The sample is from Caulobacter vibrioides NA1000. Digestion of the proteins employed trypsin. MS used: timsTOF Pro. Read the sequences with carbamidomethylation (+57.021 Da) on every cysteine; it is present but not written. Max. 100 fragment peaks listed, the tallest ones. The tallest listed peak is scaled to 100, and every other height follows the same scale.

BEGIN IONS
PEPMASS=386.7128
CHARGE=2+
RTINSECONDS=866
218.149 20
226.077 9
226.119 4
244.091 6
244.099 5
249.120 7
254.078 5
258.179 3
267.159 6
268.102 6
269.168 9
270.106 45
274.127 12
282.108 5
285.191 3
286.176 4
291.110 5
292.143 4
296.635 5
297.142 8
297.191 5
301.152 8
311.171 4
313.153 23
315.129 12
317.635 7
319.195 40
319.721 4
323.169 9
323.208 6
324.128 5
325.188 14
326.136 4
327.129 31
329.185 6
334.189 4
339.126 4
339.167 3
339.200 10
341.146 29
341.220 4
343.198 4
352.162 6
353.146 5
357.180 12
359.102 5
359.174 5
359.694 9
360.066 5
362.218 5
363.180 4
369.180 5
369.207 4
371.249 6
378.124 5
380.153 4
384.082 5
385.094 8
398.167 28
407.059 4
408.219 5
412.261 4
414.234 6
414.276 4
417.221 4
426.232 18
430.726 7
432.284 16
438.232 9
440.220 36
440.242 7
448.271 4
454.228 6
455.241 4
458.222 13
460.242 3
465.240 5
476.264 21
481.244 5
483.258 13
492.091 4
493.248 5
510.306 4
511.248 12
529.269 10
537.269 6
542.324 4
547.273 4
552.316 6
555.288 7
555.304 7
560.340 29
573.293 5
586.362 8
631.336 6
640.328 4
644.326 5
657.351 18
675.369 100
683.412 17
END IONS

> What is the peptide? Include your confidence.
PDGALTAK
Assignment confidence: confident

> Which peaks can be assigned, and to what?
y7 at 675.369, b3 at 270.106, y3 at 319.195, b4 at 341.146, y6 at 560.340, a4 at 313.153, y2 at 218.149, a5 at 426.232, y7-H2O at 657.351, y4 at 432.284, b6 at 555.288, internal DGA at 244.091, b5 at 454.228, b6-H2O at 537.269, y7-H2O++ at 329.185, internal ALT at 286.176, y4-H2O at 414.276, internal GALT at 343.198, y6-H2O at 542.324

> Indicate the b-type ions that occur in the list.
b3, b4, b5 and b6.

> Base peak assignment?
It is y7 at m/z 675.369: the last 7 residues (DGALTAK), charge 1+.

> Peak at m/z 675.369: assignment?
m/z 675.369: y7, the last 7 residues (DGALTAK), charge 1+.

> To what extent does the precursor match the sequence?
theoretical_mz=386.7136; error=-2.1 ppm.